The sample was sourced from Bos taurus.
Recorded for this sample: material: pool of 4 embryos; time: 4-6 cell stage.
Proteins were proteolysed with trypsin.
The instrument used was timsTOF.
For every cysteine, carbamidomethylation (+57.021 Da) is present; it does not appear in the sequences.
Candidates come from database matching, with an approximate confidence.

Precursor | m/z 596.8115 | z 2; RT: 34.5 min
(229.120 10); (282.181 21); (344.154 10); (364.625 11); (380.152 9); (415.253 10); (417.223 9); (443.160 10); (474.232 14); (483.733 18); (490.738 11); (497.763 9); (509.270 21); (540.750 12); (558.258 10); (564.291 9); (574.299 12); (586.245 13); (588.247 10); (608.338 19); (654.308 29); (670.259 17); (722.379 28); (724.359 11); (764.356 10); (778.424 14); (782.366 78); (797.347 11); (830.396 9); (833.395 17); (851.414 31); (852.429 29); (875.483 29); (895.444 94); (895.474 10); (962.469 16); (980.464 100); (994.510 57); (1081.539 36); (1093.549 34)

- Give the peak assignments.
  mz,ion
509.27,y4
608.34,y5 +V
722.38,y6 +N
851.41,y7 +E
980.46,y8 +E
490.74,y8^2
1093.55,y9 +L

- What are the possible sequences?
  VLEENVNTFK (confidence 99%)

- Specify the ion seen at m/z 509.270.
  m/z 509.270, ion y4, the last 4 residues (NTFK), charge 1+.

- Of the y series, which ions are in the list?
  y4, y5, y6, y7, y8 and y9.

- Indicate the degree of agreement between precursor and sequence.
  The expected m/z is 596.8141, making the error -4.3 ppm.